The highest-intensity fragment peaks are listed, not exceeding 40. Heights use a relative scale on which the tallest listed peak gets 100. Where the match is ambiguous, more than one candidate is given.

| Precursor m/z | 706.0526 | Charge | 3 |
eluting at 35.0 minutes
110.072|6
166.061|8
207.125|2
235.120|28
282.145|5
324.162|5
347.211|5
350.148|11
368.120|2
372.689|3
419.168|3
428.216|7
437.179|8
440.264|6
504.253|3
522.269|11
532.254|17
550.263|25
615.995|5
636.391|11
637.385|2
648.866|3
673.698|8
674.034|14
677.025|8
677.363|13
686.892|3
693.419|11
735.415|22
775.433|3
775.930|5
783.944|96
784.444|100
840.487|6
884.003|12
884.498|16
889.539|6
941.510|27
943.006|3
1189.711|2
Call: PHDSLPPPSPTTPVPAPRPR [0.90]
Mods: none
Calculated monoisotopic mass: 2115.1225 Da
Precursor mass error: +6.3 ppm
Explained intensity: 87%
Protein: Docking protein 2 (DOK2, O60496)
Organism: Homo sapiens
Measured neutral mass: 2115.136 Da
Residues whose order the peaks leave open: P8-T12, P13-V14, P15-R20
Assigned peaks:
| m/z | ion |
|---|---|
| 693.419 | y6 |
| 347.211 | y6++ |
| 889.539 | y8 |
| 686.892 | y13++ |
| 735.415 | y14++ |
| 783.944 | y15++ |
| 840.487 | y16++ |
| 884.003 | y17++ |
| 941.510 | y18++ |
| 673.698 | y19+++ |
| 235.120 | b2 |
| 350.148 | b3 |
| 437.179 | b4 |
| 550.263 | b5 |
| 324.162 | b6++ |
| 372.689 | b7++ |
| 775.433 | y15-NH3++ |
| 419.168 | b4-H2O |
| 532.254 | b5-H2O |
| 504.253 | b10-H2O++ |
| 207.125 | a2 |
| 522.269 | a5 |
| 282.145 | int. PPS |
| 110.072 | imm H |
| 674.034 | y19+++ iso1 |
| 775.930 | y15-NH3++ iso1 |
| 784.444 | y15++ iso1 |
| 884.498 | y17++ iso1 |

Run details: Origin (species): Homo sapiens. Proteins were digested with trypsin. Dissociation method: HCD.